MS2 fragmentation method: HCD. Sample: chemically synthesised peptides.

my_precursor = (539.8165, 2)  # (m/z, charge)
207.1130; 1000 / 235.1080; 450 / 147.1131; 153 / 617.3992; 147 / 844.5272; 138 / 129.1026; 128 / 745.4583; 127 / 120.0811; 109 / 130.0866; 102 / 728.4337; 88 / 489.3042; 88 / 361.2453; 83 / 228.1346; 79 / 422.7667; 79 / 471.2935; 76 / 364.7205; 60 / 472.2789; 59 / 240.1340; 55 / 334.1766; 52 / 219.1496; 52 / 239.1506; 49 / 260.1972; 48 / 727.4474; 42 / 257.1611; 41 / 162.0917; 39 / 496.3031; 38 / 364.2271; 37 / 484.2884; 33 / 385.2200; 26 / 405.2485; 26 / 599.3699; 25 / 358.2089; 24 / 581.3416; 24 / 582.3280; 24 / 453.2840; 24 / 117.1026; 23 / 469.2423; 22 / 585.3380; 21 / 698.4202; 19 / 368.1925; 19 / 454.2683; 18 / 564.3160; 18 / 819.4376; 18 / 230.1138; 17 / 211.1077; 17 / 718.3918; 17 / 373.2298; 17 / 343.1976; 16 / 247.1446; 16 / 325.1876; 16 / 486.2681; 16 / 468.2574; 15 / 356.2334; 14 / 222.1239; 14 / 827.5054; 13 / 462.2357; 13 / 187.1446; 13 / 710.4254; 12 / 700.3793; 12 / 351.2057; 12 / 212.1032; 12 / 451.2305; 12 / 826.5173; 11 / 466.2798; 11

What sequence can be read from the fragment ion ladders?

Precursor at m/z 539.8165 and 2+, hence neutral mass 1077.618 Da.

The y ladder begins at 19.018 (water plus a proton) and is read from the C-terminus:
y1 147.1131: +128.0953 = K
y2 260.1972: +113.0841 = L/I
y3 361.2453: +101.0481 = T
y4 489.3042: +128.0589 = Q
y5 617.3992: +128.0950 = K
y6 745.4583: +128.0591 = Q
y7 844.5272: +99.0689 = V
The last y ion falls 234.10 short of MH+, which corresponds to possibly A + Y, or F + S, or H + P

The b ladder begins at 1.007 (a proton) and is read from the N-terminus:
b2 235.1080: +234.1007 = possibly A + Y, or F + S, or H + P
b3 334.1766: +99.0686 = V
b4 462.2357: +128.0591 = Q
b6 718.3918: +256.1561 = possibly K + Q
b7 819.4376: +101.0458 = T
From the last b ion to the whole peptide (MH+, less water): 241.18 = possibly K + L/I

Partial sequence: (234.1007 Da)VQKQTLK. L is written for L/I.

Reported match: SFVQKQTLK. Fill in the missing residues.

234.1007: SF, 234.100 by calculation
The peptide's calculated mass is 1077.618 Da.

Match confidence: 99%
Peak labels:
147.11,y(1)
260.20,y(2)
361.25,y(3)
489.30,y(4)
617.40,y(5)
745.46,y(6)
373.23,y(6)(2+)
844.53,y(7)
422.77,y(7)(2+)
496.30,y(8)(2+)
235.11,b(2)
334.18,b(3)
462.24,b(4)
718.39,b(6)
819.44,b(7)
129.10,y(1)-H2O
130.09,y(1)-NH3
471.29,y(4)-H2O
472.28,y(4)-NH3
727.45,y(6)-H2O
728.43,y(6)-NH3
364.23,y(6)-H2O(2+)
364.72,y(6)-NH3(2+)
826.52,y(7)-H2O
827.51,y(7)-NH3
700.38,b(6)-H2O
207.11,a(2)
212.10,QT-H2O internal
219.15,FV-CO internal
228.13,VQ internal
230.11,QT internal
247.14,FV internal
257.16,QK internal
325.19,QTL-H2O internal
343.20,QTL internal
358.21,KQT internal
385.22,QKQ internal
484.29,VQKQ internal
486.27,QKQT internal
120.08,Imm-F